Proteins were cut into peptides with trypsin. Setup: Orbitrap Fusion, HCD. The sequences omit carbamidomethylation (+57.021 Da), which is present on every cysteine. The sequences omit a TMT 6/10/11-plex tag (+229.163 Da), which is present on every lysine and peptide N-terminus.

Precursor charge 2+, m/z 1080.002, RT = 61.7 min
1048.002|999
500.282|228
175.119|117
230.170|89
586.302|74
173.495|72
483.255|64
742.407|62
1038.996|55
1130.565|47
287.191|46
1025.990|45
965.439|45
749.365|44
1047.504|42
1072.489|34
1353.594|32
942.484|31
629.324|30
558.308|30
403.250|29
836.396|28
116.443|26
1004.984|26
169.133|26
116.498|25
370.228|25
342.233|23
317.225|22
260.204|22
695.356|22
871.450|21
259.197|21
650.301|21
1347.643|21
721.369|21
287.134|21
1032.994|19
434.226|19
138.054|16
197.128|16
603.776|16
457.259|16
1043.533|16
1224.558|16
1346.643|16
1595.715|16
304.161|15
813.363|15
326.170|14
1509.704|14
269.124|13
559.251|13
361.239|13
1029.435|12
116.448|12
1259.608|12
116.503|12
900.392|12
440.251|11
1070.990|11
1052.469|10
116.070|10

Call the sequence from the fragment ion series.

The neutral mass is 2157.989 Da for the 2+ precursor at m/z 1080.002.

y series from the C-terminal end, starting value H2O + H+ (19.018):
y1 175.119: +156.101 = R
y2 304.161: +129.042 = E
y4 500.282: +196.121 = a gap, perhaps P + V
y5 629.324: +129.042 = E
y6 742.407: +113.083 = L/I
y7 871.450: +129.043 = E
y8 942.484: +71.034 = A
y9 1043.533: +101.049 = T
y10 1130.565: +87.032 = S
y11 1259.608: +129.043 = E
y12 1346.643: +87.035 = S
y13 1509.704: +163.061 = Y
Beyond the last y ion, up to the whole peptide (MH+): 649.29 = a gap (residues unknown)

b series, reading in from the N-terminus, initial value a proton (1.007):
b1 287.191: +286.184 = G with the terminal +229.16
b2 434.226: +147.035 = M(+15.99)
b4 650.301: +216.075 = a gap, perhaps D + T, or E + S
b5 813.363: +163.062 = Y
b6 900.392: +87.029 = S
b7 1029.435: +129.043 = E

Sequence with mass gaps: GM[+15.9949](216.075 Da)YSESTAELE(196.121 Da)ER. I and L are not distinguished.

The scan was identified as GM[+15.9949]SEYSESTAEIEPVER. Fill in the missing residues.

216.075 Da is SE, whose residues add up to 216.075.
196.121 Da is PV, whose residues add up to 196.121.
Peptide mass: 2157.994 Da (calculated).

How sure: very strong, 99%
Fragment ions: 175.119 (y1), 230.170 (tag ion), 259.197 (a1), 287.134 (y2-17), 287.191 (b1), 304.161 (y2), 326.170 (int EPV), 370.228 (b2-64), 434.226 (b2), 457.259 (b3-64), 483.255 (y4-17), 500.282 (y4), 586.302 (b4-64), 629.324 (y5), 650.301 (b4), 742.407 (y6), 749.365 (b5-64), 813.363 (b5), 836.396 (b6-64), 871.450 (y7), 900.392 (b6), 942.484 (y8), 965.439 (b7-64), 1029.435 (b7), 1043.533 (y9), 1048.002 (p-64^2), 1052.469 (b8-64), 1070.990 (p-18^2), 1130.565 (y10), 1224.558 (b10-64), 1259.608 (y11), 1346.643 (y12), 1347.643 (y12+i), 1353.594 (b11-64), 1509.704 (y13), 1595.715 (b13-64)